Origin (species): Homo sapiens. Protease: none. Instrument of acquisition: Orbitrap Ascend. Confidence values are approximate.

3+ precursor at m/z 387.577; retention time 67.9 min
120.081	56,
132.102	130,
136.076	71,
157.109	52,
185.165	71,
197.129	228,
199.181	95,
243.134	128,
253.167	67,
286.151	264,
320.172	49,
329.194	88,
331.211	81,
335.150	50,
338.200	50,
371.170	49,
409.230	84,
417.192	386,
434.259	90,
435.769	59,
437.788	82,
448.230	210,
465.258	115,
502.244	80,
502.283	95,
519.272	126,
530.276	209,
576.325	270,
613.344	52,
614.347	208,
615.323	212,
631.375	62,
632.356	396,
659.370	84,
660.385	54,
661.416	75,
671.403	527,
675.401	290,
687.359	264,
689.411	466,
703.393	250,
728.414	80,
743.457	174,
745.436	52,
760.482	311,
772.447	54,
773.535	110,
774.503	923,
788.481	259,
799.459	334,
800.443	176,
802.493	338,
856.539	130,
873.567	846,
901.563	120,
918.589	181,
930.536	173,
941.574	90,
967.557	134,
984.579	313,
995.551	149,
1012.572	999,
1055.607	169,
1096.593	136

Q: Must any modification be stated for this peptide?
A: Negative.

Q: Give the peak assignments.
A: y1 +I = 132.10, b2 +RY = 320.17, b3 +Q = 448.23, b4 +K = 576.33, b5 +L = 689.41, b6 +I = 802.49, b7 +V = 901.56, y2-NH3 = 243.13, b5-H2O = 671.40, a5 = 661.42, a6 = 774.50, a7 = 873.57, imm(Y) = 136.08

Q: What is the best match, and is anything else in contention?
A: RYQKLIVQI
Certainty: 0.99
Likely co-fragmented peptide: REMLIRVNM/3 at m/z 387.88, with b2 = 286.15, b3 = 417.19, y4 = 519.27, b4 = 530.28, y5 = 632.36, y6 = 745.44, b6 = 799.46, b8 = 1012.57